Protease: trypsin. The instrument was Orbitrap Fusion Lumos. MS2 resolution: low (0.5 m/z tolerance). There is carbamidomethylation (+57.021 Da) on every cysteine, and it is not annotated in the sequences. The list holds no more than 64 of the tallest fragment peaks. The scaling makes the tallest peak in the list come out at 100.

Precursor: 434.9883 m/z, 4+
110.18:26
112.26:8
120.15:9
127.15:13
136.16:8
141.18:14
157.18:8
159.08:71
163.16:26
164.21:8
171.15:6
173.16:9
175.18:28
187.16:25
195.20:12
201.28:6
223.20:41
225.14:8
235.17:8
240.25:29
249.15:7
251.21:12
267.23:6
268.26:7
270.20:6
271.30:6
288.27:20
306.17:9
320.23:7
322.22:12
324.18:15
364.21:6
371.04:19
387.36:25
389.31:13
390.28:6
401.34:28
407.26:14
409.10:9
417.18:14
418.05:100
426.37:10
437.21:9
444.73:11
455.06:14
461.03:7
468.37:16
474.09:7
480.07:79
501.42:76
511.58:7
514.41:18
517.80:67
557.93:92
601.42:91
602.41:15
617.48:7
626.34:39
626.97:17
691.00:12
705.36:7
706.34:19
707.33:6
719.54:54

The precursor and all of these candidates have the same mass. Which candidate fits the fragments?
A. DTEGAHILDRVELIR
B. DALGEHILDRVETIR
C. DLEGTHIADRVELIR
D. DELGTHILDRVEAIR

It is B, DALGEHILDRVETIR. In terms of matched b and y ions, the counts are 6 for A, 18 for B, 6 for C and 5 for D.

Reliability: 0.99
Marked peaks:
  175.18 y1
  288.27 y2
  389.31 y3
  195.20 y3^2
  387.36 y6^2
  501.42 y8^2
  557.93 y9^2
  626.34 y10^2
  418.05 y10^3
  691.00 y11^2
  719.54 y12^2
  480.07 y12^3
  517.80 y13^3
  187.16 b2
  157.18 y1-18
  270.20 y2-18
  271.30 y2-17
  601.42 b11-18^2
  159.08 a2
  110.18 imm. H